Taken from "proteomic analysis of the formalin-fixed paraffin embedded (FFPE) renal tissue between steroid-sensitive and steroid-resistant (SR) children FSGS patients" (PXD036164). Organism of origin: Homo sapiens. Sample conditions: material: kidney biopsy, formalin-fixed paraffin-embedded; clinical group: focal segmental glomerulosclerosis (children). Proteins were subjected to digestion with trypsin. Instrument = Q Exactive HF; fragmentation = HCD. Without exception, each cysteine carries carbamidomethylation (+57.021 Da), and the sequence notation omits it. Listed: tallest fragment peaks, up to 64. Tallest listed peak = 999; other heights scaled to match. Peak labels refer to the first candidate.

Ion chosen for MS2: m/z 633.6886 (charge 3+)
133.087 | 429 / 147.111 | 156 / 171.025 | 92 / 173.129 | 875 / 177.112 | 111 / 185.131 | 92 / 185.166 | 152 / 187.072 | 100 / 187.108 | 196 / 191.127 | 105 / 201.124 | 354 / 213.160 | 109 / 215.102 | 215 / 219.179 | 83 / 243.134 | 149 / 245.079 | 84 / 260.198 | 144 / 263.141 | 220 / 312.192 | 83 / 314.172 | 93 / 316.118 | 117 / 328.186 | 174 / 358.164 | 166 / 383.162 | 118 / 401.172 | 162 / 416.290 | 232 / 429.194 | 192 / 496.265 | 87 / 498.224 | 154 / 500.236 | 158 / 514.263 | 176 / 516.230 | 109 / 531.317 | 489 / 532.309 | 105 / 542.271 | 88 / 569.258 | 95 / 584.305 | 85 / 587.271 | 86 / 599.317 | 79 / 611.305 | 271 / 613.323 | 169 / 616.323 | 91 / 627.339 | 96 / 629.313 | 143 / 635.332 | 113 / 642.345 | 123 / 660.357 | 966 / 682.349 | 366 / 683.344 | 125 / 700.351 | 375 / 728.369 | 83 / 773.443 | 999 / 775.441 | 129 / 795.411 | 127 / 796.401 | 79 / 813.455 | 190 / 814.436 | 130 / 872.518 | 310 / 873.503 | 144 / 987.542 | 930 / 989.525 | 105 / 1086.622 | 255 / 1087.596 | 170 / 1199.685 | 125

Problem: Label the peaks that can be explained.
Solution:
147.111 → y1 +K
260.198 → y2 +L
416.290 → y3 +K(fo)
531.317 → y4 +D
660.357 → y5 +E
773.443 → y6 +L
872.518 → y7 +V
987.542 → y8 +D
1086.622 → y9 +V
1199.685 → y10 +L
814.436 → y14²⁺
201.124 → b2 +SL
516.230 → b5 +ADE
629.313 → b6 +L
700.351 → b7 +A
642.345 → y5-H2O
498.224 → b5-H2O
611.305 → b6-H2O
682.349 → b7-H2O
795.411 → b8-H2O
173.129 → a2
185.131 → LA internal
185.166 → LV-CO internal
187.072 → AD internal
187.108 → VD-CO internal
213.160 → LV internal
215.102 → VD internal
243.134 → EL internal
245.079 → DE internal
314.172 → ELA internal
316.118 → ADE internal
328.186 → LVD internal
358.164 → DEL internal

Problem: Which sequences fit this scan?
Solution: SLADELALVDVLEDK(fo)LK [highly likely, 90%]

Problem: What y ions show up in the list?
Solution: y1, y2, y3, y4, y5, y6, y7, y8, y9, y10 and y14.

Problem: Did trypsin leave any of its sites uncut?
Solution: The peptide contains none.

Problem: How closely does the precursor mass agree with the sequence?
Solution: The error is +10.1 ppm relative to the theoretical m/z of 633.6822.

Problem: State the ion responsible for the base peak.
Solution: m/z 773.443 = y6; the last 6 residues (LEDKLK), charge 1+.